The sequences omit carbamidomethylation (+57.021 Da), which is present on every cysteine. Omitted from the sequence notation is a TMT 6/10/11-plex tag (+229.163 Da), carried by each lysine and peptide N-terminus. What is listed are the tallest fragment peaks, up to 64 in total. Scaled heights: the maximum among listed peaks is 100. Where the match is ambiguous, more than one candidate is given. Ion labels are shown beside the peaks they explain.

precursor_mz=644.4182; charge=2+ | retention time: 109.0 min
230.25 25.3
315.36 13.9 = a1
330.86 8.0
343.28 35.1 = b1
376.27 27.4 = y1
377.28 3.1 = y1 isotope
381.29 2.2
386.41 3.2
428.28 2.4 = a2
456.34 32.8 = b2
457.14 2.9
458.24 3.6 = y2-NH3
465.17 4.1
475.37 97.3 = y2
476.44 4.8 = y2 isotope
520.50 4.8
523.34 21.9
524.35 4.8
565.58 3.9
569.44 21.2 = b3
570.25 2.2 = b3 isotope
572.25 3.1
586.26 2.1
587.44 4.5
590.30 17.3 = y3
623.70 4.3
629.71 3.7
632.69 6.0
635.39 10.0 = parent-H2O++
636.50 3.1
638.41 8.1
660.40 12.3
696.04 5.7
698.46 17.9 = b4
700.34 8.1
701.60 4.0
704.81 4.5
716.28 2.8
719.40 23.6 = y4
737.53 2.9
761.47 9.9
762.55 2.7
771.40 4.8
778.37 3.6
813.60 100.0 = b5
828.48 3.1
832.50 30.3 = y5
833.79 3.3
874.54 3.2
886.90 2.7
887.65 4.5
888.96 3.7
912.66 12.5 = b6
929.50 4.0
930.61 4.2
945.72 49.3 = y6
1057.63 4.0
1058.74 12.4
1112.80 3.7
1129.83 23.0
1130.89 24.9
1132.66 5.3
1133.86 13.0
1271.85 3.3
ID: ILLEDVK (99%)
Calculated monoisotopic mass: 1286.8215 Da
Explained intensity: 63%
Cleavages seen: 6 of 6
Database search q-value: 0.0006
Protein match: Store-operated calcium entry-associated regulatory factor (PAPYR_746, A0ABQ8UUC9)
Taxon: Paratrimastix pyriformis
Precursor neutral mass: 1286.822 Da
Residues whose order the peaks leave open: none

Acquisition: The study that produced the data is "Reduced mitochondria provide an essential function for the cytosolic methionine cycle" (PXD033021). The sample was taken from Paratrimastix pyriformis. Sample conditions: material: cells; tmt channels: differential centrifugation subcellular fractions (LOPIT). Protease for the digest: trypsin. Instrument = Orbitrap Fusion; fragmentation = CID. Fragment tolerance: 0.5 m/z.